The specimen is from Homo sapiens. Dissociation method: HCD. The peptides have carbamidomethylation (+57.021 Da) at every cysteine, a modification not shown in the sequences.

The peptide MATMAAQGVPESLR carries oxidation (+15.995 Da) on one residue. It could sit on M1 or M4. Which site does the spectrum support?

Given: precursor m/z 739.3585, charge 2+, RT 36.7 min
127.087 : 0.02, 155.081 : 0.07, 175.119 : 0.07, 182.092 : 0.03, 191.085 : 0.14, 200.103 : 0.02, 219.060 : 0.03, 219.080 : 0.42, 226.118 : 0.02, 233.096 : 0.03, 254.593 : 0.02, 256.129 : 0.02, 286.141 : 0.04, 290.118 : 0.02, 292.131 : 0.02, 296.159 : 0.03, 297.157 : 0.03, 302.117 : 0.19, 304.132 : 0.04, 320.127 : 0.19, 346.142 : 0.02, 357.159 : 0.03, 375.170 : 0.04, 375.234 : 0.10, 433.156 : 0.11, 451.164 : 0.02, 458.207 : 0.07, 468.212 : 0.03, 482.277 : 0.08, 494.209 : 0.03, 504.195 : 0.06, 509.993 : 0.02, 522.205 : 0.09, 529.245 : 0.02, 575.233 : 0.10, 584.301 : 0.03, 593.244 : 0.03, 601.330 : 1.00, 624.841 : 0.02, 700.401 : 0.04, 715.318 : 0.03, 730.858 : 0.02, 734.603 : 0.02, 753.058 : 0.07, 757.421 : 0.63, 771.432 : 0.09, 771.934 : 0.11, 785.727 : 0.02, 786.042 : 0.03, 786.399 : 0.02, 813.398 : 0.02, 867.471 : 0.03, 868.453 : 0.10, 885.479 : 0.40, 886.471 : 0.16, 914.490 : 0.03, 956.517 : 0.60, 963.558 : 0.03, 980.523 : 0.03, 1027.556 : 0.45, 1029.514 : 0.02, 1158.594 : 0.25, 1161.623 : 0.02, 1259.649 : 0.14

With the modification on M1 there is a fit to b2 at 219.080, b3 at 320.127 and y11 at 1158.594; with it on M4 there is not. The modification is located at M1, i.e. M(ox)ATMAAQGVPESLR.

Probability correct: 99%
Marked peaks:
155.081 → b2-CH4SO
175.119 → y1
191.085 → a2
200.103 → internal AQ
219.080 → b2
233.096 → internal TM
256.129 → b3-CH4SO
292.131 → a3
302.117 → b3-H2O
304.132 → internal ATM
320.127 → b3
375.170 → internal ATMA
375.234 → y3
433.156 → b4-H2O
451.164 → b4
458.207 → b5-CH4SO
494.209 → a5
504.195 → b5-H2O
522.205 → b5
529.245 → b6-CH4SO
575.233 → b6-H2O
584.301 → y5-NH3
593.244 → b6
601.330 → y5
700.401 → y6
757.421 → y7
813.398 → b9-CH4SO
867.471 → y8-H2O
868.453 → y8-NH3
885.479 → y8
956.517 → y9
1027.556 → y10
1158.594 → y11
1259.649 → y12